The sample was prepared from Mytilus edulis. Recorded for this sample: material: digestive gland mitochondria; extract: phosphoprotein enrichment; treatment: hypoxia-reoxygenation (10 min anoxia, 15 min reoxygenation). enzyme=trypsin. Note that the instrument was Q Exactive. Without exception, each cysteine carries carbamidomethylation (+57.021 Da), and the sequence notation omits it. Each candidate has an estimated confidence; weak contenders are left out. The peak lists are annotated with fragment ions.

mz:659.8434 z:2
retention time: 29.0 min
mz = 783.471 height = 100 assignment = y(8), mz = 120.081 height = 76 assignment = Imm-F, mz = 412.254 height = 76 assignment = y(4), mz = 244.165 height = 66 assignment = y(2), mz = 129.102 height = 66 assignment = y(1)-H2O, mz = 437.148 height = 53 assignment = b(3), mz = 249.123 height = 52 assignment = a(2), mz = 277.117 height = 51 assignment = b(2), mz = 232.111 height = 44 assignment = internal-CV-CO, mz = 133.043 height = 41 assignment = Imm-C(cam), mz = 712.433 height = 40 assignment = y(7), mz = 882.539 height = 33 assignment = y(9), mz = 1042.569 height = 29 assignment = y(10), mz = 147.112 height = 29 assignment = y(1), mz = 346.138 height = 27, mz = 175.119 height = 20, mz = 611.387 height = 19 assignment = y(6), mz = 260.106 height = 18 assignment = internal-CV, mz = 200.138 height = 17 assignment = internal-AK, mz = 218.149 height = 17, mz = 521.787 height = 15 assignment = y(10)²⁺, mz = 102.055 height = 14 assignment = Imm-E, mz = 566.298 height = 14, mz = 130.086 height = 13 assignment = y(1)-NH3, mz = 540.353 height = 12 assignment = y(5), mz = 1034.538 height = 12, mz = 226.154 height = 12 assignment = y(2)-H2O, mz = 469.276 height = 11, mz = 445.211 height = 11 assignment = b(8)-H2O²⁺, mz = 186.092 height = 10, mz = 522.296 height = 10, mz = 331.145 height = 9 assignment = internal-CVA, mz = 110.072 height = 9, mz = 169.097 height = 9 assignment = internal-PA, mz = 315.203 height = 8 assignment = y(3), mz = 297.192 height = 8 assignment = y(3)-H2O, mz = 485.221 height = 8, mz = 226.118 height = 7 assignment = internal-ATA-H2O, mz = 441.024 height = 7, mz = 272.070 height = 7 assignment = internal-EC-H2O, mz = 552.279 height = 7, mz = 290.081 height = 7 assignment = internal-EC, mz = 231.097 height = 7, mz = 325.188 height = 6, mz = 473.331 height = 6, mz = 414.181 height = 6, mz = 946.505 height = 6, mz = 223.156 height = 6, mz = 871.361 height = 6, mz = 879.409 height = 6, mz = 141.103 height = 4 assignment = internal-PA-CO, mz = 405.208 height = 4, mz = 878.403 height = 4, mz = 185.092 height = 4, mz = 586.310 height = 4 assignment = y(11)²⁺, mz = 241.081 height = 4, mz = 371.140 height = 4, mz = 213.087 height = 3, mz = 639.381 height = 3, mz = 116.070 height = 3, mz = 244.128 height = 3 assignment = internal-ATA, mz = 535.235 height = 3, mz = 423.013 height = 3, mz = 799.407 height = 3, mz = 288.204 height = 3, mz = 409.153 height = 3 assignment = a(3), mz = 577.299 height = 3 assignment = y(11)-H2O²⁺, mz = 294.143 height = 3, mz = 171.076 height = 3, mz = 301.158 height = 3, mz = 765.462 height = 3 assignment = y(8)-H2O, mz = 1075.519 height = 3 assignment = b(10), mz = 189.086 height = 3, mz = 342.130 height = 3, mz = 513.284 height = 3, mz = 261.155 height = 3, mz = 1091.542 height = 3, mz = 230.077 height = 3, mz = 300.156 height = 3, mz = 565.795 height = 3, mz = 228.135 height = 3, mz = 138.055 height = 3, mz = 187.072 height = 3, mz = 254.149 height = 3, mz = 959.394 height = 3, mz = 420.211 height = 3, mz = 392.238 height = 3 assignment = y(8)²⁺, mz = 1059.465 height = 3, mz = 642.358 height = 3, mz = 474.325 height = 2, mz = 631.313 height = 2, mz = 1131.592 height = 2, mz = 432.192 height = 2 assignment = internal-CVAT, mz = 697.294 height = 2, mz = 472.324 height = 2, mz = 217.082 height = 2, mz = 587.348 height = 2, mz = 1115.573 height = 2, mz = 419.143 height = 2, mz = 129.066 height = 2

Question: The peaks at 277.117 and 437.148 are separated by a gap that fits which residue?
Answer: gap=160.031; residue=cysteine (C) with carbamidomethylation; residue mass=160.031

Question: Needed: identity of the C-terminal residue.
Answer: Residue: lysine (K).

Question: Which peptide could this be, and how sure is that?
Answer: FECVATAKPAPK
Reliability: almost certain
Also possible: nothing close